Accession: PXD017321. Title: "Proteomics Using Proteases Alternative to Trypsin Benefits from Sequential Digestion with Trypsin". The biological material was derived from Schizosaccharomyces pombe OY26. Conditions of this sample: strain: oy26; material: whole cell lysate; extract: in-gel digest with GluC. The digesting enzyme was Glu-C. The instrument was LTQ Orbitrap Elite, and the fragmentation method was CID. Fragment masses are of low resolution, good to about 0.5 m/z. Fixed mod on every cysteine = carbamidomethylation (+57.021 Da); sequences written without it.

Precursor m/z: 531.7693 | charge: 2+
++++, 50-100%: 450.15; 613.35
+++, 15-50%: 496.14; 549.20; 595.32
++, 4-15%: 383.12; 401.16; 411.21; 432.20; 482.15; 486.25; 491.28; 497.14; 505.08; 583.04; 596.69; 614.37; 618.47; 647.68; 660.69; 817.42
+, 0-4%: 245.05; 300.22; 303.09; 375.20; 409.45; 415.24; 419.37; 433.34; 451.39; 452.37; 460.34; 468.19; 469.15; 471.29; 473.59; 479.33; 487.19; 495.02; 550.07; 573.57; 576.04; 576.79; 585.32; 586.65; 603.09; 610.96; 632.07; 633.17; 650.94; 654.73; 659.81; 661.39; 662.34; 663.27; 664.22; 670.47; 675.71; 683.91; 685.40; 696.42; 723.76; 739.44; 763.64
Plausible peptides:
- ADITLVGTGSE, 99%
Modifications: none; Chemical formula: C44H75N11O19; Monoisotopic mass: 1061.5241 Da; Precursor mass error: -0.0 ppm; Share of listed intensity explained: 62%; Backbone bonds with an ion: 5 of 10; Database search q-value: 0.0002
Fragment matches: b(3) 300.22, b(4)-H2O 383.12, b(4) 401.16, y(5)-H2O 432.20, y(5)-H2O isotope 433.34, y(5) 450.15, b(5)-H2O 496.14, b(5)-H2O isotope 497.14, y(6) 549.20, y(6) isotope 550.07, b(6)-H2O 595.32, b(6) 613.35, b(6) isotope 614.37, y(7) 662.34, b(7) 670.47